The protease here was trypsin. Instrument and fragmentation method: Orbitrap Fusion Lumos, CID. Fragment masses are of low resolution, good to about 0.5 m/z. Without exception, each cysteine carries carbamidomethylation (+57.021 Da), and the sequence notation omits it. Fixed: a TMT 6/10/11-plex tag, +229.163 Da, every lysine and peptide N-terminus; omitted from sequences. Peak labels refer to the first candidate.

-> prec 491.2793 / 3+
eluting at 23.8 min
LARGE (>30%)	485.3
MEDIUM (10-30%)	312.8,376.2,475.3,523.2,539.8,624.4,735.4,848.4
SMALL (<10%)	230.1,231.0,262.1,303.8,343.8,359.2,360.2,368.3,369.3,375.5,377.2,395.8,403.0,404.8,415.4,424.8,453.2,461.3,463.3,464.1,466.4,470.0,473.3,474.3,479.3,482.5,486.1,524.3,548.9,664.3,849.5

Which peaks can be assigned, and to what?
{"376.2": "y1", "523.2": "y2", "262.1": "y2++", "624.4": "y3", "312.8": "y3++", "369.3": "y4++", "404.8": "y5++", "664.3": "b4", "735.4": "b5", "368.3": "b5++", "848.4": "b6", "424.8": "b6++", "475.3": "b7++", "548.9": "b8++", "466.4": "b7-H2O++", "539.8": "b8-H2O++", "485.3": "precursor-H2O+++", "377.2": "y1 13C", "524.3": "y2 13C", "849.5": "b6 13C"}

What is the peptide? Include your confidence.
{"AESFALTM[Oxidation]K": 0.98}

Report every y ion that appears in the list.
y1, y2, y3, y4 and y5.